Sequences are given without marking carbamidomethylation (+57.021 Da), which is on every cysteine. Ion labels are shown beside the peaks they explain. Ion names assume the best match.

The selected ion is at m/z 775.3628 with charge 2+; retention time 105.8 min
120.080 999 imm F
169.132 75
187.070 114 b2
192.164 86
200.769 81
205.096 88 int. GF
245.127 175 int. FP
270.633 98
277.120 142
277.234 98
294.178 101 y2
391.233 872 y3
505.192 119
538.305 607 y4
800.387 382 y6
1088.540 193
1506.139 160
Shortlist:
1. EGFETSVFDFPFK (prob. 90%)
Formula: C75H100N14O22; Theoretical neutral mass: 1548.7137 Da; Precursor error: -1.7 ppm; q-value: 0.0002; Source protein: Transcription factor tau 91 kDa subunit (TFC6, Q06339); Residues: 189-201; Measured neutral mass: 1548.711 Da

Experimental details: Taxon: Saccharomyces cerevisiae. Conditions of this sample: strain: S288c (ATCC 204508); material: tryptic digest of whole cells with spiked-in protein digests; spike-in mixture: sample 1. The proteins were cleaved with trypsin. Measured on Q Exactive (HCD).